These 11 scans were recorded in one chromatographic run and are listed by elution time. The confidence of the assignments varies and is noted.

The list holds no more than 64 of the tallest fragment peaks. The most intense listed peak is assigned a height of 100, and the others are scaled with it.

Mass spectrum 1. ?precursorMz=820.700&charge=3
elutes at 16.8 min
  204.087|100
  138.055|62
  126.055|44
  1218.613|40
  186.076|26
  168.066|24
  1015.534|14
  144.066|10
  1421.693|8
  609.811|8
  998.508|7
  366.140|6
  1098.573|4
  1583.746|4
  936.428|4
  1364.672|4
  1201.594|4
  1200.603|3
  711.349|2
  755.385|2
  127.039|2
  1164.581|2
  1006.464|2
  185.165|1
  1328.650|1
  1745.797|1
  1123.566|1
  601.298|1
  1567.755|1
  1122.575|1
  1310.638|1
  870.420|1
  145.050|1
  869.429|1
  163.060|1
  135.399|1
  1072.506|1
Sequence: VIYQNHNK, glycosylated (about 1445 Da of glycan, composition uncertain) (fairly high, 90%)
Fragment annotation:
  204.087|100 [oxonium HexNAc]
  138.055|62 [oxonium HexNAc fragment]
  126.055|44 [unknown]
  1218.613|40 [Y1]
  186.076|26 [oxonium HexNAc-H2O]
  168.066|24 [oxonium HexNAc-2H2O]
  1015.534|14 [Y0]
  144.066|10 [oxonium HexNAc fragment]
  1421.693|8 [Y2]
  609.811|8 [Y1++]
  998.508|7 [unknown]
  366.140|6 [oxonium HexHexNAc]
  1098.573|4 [unknown]
  1583.746|4 [Y3]
  936.428|4 [unknown]
  1364.672|4 [Y1+Fuc]
  1201.594|4 [unknown]
  1200.603|3 [unknown]
  711.349|2 [Y2++]
  755.385|2 [b6]
  127.039|2 [unknown]
  1164.581|2 [unknown]
  1006.464|2 [unknown]
  185.165|1 [a2]
  1328.650|1 [unknown]
  1745.797|1 [Y4]
  1123.566|1 [unknown]
  601.298|1 [b5-NH3]
  1567.755|1 [Y2+Fuc]
  1122.575|1 [unknown]
  1310.638|1 [unknown]
  870.420|1 [unknown]
  145.050|1 [unknown]
  869.429|1 [b7]
  163.060|1 [unknown]
  135.399|1 [unknown]
  1072.506|1 [unknown]

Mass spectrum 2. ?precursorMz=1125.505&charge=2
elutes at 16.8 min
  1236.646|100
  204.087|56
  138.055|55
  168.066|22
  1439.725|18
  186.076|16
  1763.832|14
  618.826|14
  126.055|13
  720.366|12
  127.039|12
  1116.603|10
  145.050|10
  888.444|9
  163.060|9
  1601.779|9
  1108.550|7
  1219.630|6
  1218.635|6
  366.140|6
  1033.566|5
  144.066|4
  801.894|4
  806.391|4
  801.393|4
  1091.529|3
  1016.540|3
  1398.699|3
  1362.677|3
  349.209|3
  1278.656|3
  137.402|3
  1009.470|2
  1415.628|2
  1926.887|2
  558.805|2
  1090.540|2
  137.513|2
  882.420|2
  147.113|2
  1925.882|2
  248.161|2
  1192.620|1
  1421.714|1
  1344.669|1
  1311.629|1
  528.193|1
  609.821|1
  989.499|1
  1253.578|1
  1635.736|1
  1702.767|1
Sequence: IRN[Glycan:HexNAc2Hex5]VSDTTK (fairly high, 90%)
Fragment annotation:
  1236.646|100 [Y1]
  204.087|56 [oxonium HexNAc]
  138.055|55 [oxonium HexNAc fragment]
  168.066|22 [oxonium HexNAc-2H2O]
  1439.725|18 [Y2]
  186.076|16 [oxonium HexNAc-H2O]
  1763.832|14 [Y4]
  618.826|14 [Y1++]
  126.055|13 [unknown]
  720.366|12 [Y2++]
  127.039|12 [unknown]
  1116.603|10 [unknown]
  145.050|10 [unknown]
  888.444|9 [unknown]
  163.060|9 [unknown]
  1601.779|9 [Y3]
  1108.550|7 [unknown]
  1219.630|6 [unknown]
  1218.635|6 [unknown]
  366.140|6 [oxonium HexHexNAc]
  1033.566|5 [Y0]
  144.066|4 [oxonium HexNAc fragment]
  801.894|4 [Y3++ 13C]
  806.391|4 [unknown]
  801.393|4 [Y3++]
  1091.529|3 [unknown]
  1016.540|3 [unknown]
  1398.699|3 [unknown]
  1362.677|3 [unknown]
  349.209|3 [y3]
  1278.656|3 [unknown]
  137.402|3 [unknown]
  1009.470|2 [unknown]
  1415.628|2 [unknown]
  1926.887|2 [Y5 13C]
  558.805|2 [unknown]
  1090.540|2 [unknown]
  137.513|2 [unknown]
  882.420|2 [Y4++]
  147.113|2 [y1]
  1925.882|2 [Y5]
  248.161|2 [y2]
  1192.620|1 [unknown]
  1421.714|1 [unknown]
  1344.669|1 [unknown]
  1311.629|1 [unknown]
  528.193|1 [oxonium Hex2HexNAc]
  609.821|1 [unknown]
  989.499|1 [unknown]
  1253.578|1 [unknown]
  1635.736|1 [unknown]
  1702.767|1 [unknown]

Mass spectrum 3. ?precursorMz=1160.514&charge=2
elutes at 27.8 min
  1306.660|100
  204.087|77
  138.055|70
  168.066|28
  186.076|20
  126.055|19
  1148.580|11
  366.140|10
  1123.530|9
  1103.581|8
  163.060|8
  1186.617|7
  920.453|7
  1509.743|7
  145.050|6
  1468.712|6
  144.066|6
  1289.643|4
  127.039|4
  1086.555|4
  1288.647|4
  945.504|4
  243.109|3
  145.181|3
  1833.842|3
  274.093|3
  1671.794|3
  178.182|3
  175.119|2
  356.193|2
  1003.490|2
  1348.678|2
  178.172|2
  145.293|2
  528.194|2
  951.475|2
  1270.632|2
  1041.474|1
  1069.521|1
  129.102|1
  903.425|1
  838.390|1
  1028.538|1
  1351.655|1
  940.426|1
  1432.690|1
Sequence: GGQILTGNSTR plus an N-glycan near 1216 Da; its composition is open (fairly high, 90%)
Fragment annotation:
  1306.660|100 [Y1]
  204.087|77 [oxonium HexNAc]
  138.055|70 [oxonium HexNAc fragment]
  168.066|28 [oxonium HexNAc-2H2O]
  186.076|20 [oxonium HexNAc-H2O]
  126.055|19 [unknown]
  1148.580|11 [unknown]
  366.140|10 [oxonium HexHexNAc]
  1123.530|9 [unknown]
  1103.581|8 [Y0]
  163.060|8 [unknown]
  1186.617|7 [unknown]
  920.453|7 [unknown]
  1509.743|7 [Y2]
  145.050|6 [unknown]
  1468.712|6 [unknown]
  144.066|6 [oxonium HexNAc fragment]
  1289.643|4 [unknown]
  127.039|4 [unknown]
  1086.555|4 [unknown]
  1288.647|4 [unknown]
  945.504|4 [unknown]
  243.109|3 [b3]
  145.181|3 [unknown]
  1833.842|3 [Y4]
  274.093|3 [unknown]
  1671.794|3 [Y3]
  178.182|3 [unknown]
  175.119|2 [y1]
  356.193|2 [b4]
  1003.490|2 [unknown]
  1348.678|2 [unknown]
  178.172|2 [unknown]
  145.293|2 [unknown]
  528.194|2 [oxonium Hex2HexNAc]
  951.475|2 [unknown]
  1270.632|2 [unknown]
  1041.474|1 [unknown]
  1069.521|1 [unknown]
  129.102|1 [unknown]
  903.425|1 [unknown]
  838.390|1 [unknown]
  1028.538|1 [y10-H2O]
  1351.655|1 [unknown]
  940.426|1 [unknown]
  1432.690|1 [unknown]

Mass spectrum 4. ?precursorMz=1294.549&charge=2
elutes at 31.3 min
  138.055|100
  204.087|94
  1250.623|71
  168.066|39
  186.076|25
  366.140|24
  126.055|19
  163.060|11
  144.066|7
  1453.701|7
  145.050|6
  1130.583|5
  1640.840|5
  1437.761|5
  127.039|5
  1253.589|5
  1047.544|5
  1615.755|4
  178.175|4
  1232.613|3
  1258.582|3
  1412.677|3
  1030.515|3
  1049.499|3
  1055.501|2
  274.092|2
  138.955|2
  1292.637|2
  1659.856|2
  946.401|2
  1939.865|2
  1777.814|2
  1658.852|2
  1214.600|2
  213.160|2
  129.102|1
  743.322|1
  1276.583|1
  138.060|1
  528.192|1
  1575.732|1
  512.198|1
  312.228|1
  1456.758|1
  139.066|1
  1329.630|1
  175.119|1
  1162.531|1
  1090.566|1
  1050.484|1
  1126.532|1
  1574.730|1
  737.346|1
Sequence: no peptide assigned

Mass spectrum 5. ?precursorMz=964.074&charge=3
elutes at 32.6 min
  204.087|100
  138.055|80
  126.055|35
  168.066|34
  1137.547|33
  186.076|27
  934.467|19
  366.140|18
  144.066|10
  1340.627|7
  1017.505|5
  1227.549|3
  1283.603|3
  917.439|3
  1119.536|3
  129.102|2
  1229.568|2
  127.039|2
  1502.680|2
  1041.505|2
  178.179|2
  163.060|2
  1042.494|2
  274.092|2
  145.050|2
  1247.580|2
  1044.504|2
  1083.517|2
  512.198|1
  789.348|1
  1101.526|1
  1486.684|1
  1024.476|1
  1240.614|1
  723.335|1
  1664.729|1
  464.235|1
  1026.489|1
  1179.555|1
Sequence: unidentified

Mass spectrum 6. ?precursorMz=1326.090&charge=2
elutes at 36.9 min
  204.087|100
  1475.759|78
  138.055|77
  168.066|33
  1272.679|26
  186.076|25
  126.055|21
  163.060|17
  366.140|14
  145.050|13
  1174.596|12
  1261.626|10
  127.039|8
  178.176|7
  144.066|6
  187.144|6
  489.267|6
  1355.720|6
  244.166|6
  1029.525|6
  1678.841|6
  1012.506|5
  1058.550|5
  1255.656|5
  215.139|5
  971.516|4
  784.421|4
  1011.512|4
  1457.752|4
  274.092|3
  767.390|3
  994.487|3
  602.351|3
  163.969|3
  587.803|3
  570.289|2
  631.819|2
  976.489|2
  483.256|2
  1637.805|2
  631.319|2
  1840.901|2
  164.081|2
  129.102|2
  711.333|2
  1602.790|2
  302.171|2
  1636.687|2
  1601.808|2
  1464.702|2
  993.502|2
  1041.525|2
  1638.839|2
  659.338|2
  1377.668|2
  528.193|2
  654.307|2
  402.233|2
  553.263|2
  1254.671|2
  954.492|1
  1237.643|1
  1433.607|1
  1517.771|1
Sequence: TLSPTGN[Glycan:HexNAc2Hex6]ISSAPK (fairly high, 90%)
Fragment annotation:
  204.087|100 [oxonium HexNAc]
  1475.759|78 [Y1]
  138.055|77 [oxonium HexNAc fragment]
  168.066|33 [oxonium HexNAc-2H2O]
  1272.679|26 [Y0]
  186.076|25 [oxonium HexNAc-H2O]
  126.055|21 [unknown]
  163.060|17 [unknown]
  366.140|14 [oxonium HexHexNAc]
  145.050|13 [unknown]
  1174.596|12 [unknown]
  1261.626|10 [unknown]
  127.039|8 [unknown]
  178.176|7 [unknown]
  144.066|6 [oxonium HexNAc fragment]
  187.144|6 [a2]
  489.267|6 [y5]
  1355.720|6 [unknown]
  244.166|6 [y2]
  1029.525|6 [b11]
  1678.841|6 [Y2]
  1012.506|5 [unknown]
  1058.550|5 [y11]
  1255.656|5 [unknown]
  215.139|5 [b2]
  971.516|4 [y10]
  784.421|4 [b8]
  1011.512|4 [b11-H2O]
  1457.752|4 [unknown]
  274.092|3 [unknown]
  767.390|3 [b8-NH3]
  994.487|3 [unknown]
  602.351|3 [y6]
  163.969|3 [unknown]
  587.803|3 [unknown]
  570.289|2 [internal PTGNIS]
  631.819|2 [unknown]
  976.489|2 [unknown]
  483.256|2 [internal PTGNI]
  1637.805|2 [unknown]
  631.319|2 [unknown]
  1840.901|2 [Y3]
  164.081|2 [unknown]
  129.102|2 [y1-H2O]
  711.333|2 [unknown]
  1602.790|2 [unknown]
  302.171|2 [b3]
  1636.687|2 [unknown]
  1601.808|2 [unknown]
  1464.702|2 [unknown]
  993.502|2 [unknown]
  1041.525|2 [y11-NH3]
  1638.839|2 [unknown]
  659.338|2 [unknown]
  1377.668|2 [unknown]
  528.193|2 [oxonium Hex2HexNAc]
  654.307|2 [b7-NH3]
  402.233|2 [y4]
  553.263|2 [unknown]
  1254.671|2 [unknown]
  954.492|1 [y10-NH3]
  1237.643|1 [unknown]
  1433.607|1 [unknown]
  1517.771|1 [unknown]

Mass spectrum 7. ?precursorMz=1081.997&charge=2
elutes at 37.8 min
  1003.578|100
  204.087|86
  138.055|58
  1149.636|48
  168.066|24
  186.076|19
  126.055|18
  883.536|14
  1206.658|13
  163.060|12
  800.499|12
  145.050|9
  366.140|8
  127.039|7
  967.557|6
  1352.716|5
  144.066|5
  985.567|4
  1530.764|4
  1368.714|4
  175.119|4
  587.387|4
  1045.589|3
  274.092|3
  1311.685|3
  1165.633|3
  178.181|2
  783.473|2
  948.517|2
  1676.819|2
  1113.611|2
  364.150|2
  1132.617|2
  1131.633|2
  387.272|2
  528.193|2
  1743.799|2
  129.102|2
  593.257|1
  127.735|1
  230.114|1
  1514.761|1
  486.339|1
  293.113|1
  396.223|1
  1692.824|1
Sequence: N[Glycan:HexNAc2Hex5Fuc1]VTVVLR (fairly high, 90%)
Fragment annotation:
  1003.578|100 [Y1]
  204.087|86 [oxonium HexNAc]
  138.055|58 [oxonium HexNAc fragment]
  1149.636|48 [Y1+Fuc]
  168.066|24 [oxonium HexNAc-2H2O]
  186.076|19 [oxonium HexNAc-H2O]
  126.055|18 [unknown]
  883.536|14 [unknown]
  1206.658|13 [Y2]
  163.060|12 [unknown]
  800.499|12 [Y0]
  145.050|9 [unknown]
  366.140|8 [oxonium HexHexNAc]
  127.039|7 [unknown]
  967.557|6 [unknown]
  1352.716|5 [Y2+Fuc]
  144.066|5 [oxonium HexNAc fragment]
  985.567|4 [unknown]
  1530.764|4 [Y4]
  1368.714|4 [Y3]
  175.119|4 [y1]
  587.387|4 [y5]
  1045.589|3 [unknown]
  274.092|3 [unknown]
  1311.685|3 [unknown]
  1165.633|3 [unknown]
  178.181|2 [unknown]
  783.473|2 [unknown]
  948.517|2 [unknown]
  1676.819|2 [unknown]
  1113.611|2 [unknown]
  364.150|2 [unknown]
  1132.617|2 [unknown]
  1131.633|2 [unknown]
  387.272|2 [y3]
  528.193|2 [oxonium Hex2HexNAc]
  1743.799|2 [unknown]
  129.102|2 [unknown]
  593.257|1 [unknown]
  127.735|1 [unknown]
  230.114|1 [unknown]
  1514.761|1 [unknown]
  486.339|1 [y4]
  293.113|1 [unknown]
  396.223|1 [b4-H2O]
  1692.824|1 [Y5]

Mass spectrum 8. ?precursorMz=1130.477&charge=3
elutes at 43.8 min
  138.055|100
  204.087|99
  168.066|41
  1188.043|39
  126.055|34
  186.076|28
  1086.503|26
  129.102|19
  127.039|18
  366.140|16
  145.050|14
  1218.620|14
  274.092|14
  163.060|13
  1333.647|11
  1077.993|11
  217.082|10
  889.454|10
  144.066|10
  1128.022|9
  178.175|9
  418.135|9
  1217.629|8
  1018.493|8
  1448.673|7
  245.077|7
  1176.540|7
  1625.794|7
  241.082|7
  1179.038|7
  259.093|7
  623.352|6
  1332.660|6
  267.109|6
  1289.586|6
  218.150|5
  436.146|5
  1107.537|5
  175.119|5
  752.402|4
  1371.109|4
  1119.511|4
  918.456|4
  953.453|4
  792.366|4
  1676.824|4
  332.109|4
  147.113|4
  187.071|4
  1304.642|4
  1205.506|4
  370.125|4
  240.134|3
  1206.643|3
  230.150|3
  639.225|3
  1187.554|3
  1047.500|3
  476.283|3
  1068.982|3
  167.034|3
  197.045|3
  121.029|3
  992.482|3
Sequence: unidentified

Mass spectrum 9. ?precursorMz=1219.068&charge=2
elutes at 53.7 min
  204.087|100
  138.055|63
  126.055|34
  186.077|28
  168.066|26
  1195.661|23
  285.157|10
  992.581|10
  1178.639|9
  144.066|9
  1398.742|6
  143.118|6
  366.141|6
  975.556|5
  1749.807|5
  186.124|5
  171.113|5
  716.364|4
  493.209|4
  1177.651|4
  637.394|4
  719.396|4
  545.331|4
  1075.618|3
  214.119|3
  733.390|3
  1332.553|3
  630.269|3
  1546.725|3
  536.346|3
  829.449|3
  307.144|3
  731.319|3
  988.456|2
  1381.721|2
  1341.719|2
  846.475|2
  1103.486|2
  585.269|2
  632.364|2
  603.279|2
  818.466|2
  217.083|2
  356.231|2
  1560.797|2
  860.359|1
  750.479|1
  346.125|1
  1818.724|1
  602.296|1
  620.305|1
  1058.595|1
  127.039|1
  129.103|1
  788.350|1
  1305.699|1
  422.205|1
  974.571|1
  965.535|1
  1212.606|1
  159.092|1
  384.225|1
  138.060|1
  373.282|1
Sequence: QN[Glycan:HexNAc4Hex3Fuc1]ITYLLK (fairly high, 90%)
Fragment annotation:
  204.087|100 [oxonium HexNAc]
  138.055|63 [oxonium HexNAc fragment]
  126.055|34 [unknown]
  186.077|28 [oxonium HexNAc-H2O]
  168.066|26 [oxonium HexNAc-2H2O]
  1195.661|23 [Y1]
  285.157|10 [unknown]
  992.581|10 [Y0]
  1178.639|9 [unknown]
  144.066|9 [oxonium HexNAc fragment]
  1398.742|6 [Y2]
  143.118|6 [unknown]
  366.141|6 [oxonium HexHexNAc]
  975.556|5 [unknown]
  1749.807|5 [unknown]
  186.124|5 [unknown]
  171.113|5 [unknown]
  716.364|4 [b6-NH3]
  493.209|4 [unknown]
  1177.651|4 [unknown]
  637.394|4 [y5]
  719.396|4 [unknown]
  545.331|4 [unknown]
  1075.618|3 [unknown]
  214.119|3 [unknown]
  733.390|3 [b6]
  1332.553|3 [unknown]
  630.269|3 [unknown]
  1546.725|3 [unknown]
  536.346|3 [y4]
  829.449|3 [b7-NH3]
  307.144|3 [unknown]
  731.319|3 [unknown]
  988.456|2 [unknown]
  1381.721|2 [unknown]
  1341.719|2 [Y1+Fuc]
  846.475|2 [b7]
  1103.486|2 [unknown]
  585.269|2 [unknown]
  632.364|2 [unknown]
  603.279|2 [b5-NH3]
  818.466|2 [unknown]
  217.083|2 [unknown]
  356.231|2 [unknown]
  1560.797|2 [Y3]
  860.359|1 [unknown]
  750.479|1 [y6]
  346.125|1 [unknown]
  1818.724|1 [unknown]
  602.296|1 [b5-H2O]
  620.305|1 [b5]
  1058.595|1 [unknown]
  127.039|1 [unknown]
  129.103|1 [y1-H2O]
  788.350|1 [unknown]
  1305.699|1 [unknown]
  422.205|1 [unknown]
  974.571|1 [unknown]
  965.535|1 [unknown]
  1212.606|1 [unknown]
  159.092|1 [unknown]
  384.225|1 [unknown]
  138.060|1 [unknown]
  373.282|1 [y3]

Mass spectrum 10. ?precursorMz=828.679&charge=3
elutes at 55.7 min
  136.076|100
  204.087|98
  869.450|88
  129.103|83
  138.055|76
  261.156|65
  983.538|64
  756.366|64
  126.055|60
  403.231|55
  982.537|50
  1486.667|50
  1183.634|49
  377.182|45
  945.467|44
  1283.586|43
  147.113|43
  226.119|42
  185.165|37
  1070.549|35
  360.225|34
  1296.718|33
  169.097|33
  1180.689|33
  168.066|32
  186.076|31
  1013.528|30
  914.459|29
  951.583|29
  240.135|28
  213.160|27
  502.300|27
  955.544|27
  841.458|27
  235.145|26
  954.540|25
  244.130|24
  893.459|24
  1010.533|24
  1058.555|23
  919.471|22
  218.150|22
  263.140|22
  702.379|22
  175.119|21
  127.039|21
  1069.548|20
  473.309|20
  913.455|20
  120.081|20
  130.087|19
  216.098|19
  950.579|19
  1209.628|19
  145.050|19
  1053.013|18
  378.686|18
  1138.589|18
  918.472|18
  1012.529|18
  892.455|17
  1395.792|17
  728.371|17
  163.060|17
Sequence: unknown

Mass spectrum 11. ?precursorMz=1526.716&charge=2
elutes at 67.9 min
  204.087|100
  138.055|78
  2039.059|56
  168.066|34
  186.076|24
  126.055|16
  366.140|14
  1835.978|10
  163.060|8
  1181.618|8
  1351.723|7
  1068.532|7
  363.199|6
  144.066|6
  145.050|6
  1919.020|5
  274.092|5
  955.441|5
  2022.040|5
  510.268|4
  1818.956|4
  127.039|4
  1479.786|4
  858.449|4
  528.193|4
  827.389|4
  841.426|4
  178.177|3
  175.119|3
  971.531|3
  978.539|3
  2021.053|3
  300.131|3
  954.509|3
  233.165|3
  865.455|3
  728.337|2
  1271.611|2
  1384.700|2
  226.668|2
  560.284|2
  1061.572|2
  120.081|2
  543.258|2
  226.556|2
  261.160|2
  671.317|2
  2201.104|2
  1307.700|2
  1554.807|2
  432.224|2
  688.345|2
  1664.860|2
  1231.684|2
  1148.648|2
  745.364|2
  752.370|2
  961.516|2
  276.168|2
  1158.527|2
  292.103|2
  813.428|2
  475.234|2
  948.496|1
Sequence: LFNGQQGIIIQNFSTR with an N-glycan of about 1216 Da, composition not settled (fairly high, 90%)
Fragment annotation:
  204.087|100 [oxonium HexNAc]
  138.055|78 [oxonium HexNAc fragment]
  2039.059|56 [Y1]
  168.066|34 [oxonium HexNAc-2H2O]
  186.076|24 [oxonium HexNAc-H2O]
  126.055|16 [unknown]
  366.140|14 [oxonium HexHexNAc]
  1835.978|10 [Y0]
  163.060|8 [unknown]
  1181.618|8 [unknown]
  1351.723|7 [unknown]
  1068.532|7 [unknown]
  363.199|6 [y3]
  144.066|6 [oxonium HexNAc fragment]
  145.050|6 [unknown]
  1919.020|5 [unknown]
  274.092|5 [unknown]
  955.441|5 [unknown]
  2022.040|5 [unknown]
  510.268|4 [y4]
  1818.956|4 [unknown]
  127.039|4 [unknown]
  1479.786|4 [unknown]
  858.449|4 [b8]
  528.193|4 [oxonium Hex2HexNAc]
  827.389|4 [unknown]
  841.426|4 [b8-NH3]
  178.177|3 [unknown]
  175.119|3 [y1]
  971.531|3 [b9]
  978.539|3 [y8]
  2021.053|3 [unknown]
  300.131|3 [internal NGQ]
  954.509|3 [b9-NH3]
  233.165|3 [a2]
  865.455|3 [y7]
  728.337|2 [b7-NH3]
  1271.611|2 [unknown]
  1384.700|2 [unknown]
  226.668|2 [unknown]
  560.284|2 [b5]
  1061.572|2 [unknown]
  120.081|2 [imm(F)]
  543.258|2 [b5-NH3]
  226.556|2 [unknown]
  261.160|2 [b2]
  671.317|2 [b6-NH3]
  2201.104|2 [unknown]
  1307.700|2 [unknown]
  1554.807|2 [unknown]
  432.224|2 [b4]
  688.345|2 [b6]
  1664.860|2 [unknown]
  1231.684|2 [unknown]
  1148.648|2 [y10]
  745.364|2 [b7]
  752.370|2 [y6]
  961.516|2 [y8-NH3]
  276.168|2 [y2]
  1158.527|2 [unknown]
  292.103|2 [unknown]
  813.428|2 [unknown]
  475.234|2 [unknown]
  948.496|1 [unknown]

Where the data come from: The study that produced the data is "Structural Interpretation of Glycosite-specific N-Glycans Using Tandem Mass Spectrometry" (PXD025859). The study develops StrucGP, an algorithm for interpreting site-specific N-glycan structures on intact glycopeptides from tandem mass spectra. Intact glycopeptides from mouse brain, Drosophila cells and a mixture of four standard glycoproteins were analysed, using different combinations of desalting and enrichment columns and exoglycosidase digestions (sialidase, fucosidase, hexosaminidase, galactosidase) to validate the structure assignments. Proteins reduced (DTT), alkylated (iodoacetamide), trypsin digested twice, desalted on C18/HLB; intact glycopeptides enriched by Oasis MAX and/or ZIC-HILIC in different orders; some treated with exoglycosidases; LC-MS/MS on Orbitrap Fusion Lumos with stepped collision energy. Conditions of this sample: organism: Mus musculus; material: brain; treatment: untreated; extract: MAX glycopeptide enrichment. Cleavage enzyme: trypsin. Instrument = Orbitrap Fusion Lumos; fragmentation = HCD.